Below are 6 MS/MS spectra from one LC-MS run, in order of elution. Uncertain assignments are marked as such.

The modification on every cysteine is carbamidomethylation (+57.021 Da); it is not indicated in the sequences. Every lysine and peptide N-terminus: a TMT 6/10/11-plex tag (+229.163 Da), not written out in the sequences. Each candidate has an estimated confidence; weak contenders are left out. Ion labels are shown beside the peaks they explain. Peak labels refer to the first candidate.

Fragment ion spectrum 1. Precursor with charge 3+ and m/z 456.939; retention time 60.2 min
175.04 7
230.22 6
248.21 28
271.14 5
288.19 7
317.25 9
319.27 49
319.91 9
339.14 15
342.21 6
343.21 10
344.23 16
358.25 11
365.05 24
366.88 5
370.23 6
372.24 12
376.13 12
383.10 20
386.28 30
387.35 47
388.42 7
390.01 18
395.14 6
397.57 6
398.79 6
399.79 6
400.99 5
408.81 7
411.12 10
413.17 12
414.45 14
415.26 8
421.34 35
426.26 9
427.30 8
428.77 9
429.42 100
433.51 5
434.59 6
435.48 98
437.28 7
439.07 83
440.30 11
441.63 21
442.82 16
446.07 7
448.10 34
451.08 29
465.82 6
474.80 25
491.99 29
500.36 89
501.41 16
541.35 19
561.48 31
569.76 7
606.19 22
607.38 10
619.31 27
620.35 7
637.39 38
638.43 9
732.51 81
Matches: unknown

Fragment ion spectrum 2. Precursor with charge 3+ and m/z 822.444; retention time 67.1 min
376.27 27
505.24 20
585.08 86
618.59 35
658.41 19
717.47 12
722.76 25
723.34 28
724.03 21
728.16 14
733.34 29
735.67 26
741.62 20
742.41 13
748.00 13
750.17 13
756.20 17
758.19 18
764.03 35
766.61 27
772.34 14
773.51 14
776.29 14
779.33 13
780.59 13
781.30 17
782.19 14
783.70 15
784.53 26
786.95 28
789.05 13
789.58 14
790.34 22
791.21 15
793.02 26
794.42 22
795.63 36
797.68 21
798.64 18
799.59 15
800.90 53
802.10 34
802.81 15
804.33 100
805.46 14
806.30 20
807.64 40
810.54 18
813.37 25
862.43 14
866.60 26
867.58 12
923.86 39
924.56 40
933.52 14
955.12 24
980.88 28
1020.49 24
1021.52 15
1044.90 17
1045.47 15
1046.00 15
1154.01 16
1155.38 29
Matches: unknown

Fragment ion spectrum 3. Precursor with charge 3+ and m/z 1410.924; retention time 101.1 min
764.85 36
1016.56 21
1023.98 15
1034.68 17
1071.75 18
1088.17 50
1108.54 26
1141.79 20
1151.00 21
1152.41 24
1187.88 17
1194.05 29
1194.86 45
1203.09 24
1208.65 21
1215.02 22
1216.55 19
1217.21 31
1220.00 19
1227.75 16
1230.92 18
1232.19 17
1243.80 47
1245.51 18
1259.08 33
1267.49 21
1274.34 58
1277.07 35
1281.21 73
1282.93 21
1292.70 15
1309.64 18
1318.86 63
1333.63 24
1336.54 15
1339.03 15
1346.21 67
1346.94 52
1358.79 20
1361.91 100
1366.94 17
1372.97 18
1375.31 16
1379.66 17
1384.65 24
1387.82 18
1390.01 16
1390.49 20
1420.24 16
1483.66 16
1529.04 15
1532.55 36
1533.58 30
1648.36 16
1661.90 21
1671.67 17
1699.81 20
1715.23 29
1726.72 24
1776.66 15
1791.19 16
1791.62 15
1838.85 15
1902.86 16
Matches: none found

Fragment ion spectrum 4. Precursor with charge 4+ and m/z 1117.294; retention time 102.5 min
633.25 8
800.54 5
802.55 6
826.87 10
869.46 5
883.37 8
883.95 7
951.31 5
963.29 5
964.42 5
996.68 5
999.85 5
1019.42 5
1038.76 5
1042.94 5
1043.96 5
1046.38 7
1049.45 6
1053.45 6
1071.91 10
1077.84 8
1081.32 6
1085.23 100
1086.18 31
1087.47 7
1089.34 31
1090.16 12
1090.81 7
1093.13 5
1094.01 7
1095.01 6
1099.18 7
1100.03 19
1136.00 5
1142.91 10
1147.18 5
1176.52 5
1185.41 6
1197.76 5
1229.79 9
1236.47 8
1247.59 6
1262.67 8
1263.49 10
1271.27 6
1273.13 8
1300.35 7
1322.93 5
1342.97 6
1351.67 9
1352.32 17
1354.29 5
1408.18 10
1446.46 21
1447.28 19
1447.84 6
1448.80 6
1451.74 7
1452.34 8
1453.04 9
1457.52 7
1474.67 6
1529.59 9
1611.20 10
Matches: no confident match

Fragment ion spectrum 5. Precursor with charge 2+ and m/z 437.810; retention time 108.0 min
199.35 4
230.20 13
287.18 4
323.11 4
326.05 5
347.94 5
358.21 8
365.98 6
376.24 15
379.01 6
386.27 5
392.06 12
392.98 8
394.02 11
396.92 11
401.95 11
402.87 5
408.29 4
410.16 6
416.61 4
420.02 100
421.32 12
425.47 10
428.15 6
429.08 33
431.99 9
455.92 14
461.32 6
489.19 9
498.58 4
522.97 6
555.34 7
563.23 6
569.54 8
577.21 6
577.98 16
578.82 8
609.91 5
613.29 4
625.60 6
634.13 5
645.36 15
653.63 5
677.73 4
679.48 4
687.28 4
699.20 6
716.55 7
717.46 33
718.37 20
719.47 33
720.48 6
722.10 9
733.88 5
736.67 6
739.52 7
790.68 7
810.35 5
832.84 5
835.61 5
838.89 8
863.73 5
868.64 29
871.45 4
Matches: no peptide assigned

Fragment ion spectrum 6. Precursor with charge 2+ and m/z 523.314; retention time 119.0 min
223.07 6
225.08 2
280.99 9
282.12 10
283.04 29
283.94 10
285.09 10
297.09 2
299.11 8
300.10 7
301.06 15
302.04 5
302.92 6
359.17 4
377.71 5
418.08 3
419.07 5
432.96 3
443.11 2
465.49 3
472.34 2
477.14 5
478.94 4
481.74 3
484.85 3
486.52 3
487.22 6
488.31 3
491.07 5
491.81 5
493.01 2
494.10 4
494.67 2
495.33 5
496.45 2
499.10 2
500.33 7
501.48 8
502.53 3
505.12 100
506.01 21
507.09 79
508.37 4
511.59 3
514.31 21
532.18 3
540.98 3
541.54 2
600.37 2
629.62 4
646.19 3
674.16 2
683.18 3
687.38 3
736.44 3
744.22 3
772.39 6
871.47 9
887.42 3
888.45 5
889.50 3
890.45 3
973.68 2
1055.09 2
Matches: none found

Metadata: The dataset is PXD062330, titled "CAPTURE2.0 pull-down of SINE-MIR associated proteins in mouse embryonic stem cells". Biological source: Mus musculus. The study asks which proteins associate with MIR (a SINE transposable element family) in mouse embryonic stem cells. Cell lines expressing biotinylated dCas9 with MIR-targeting sgRNAs were used for CAPTURE2.0 biotin pull-down, and the captured proteins were quantified by TMT-labelled mass spectrometry, with the conditions multiplexed in one run. Sample conditions: strain: embryonic stem cells; material: cells; extract: CAPTURE2.0 biotin pull-down (biotinylated dCas9 with MIR-targeting sgRNAs). Protease used: trypsin. Acquisition: CID on Orbitrap Eclipse. Low-resolution MS/MS; allow 0.5 m/z on fragment masses.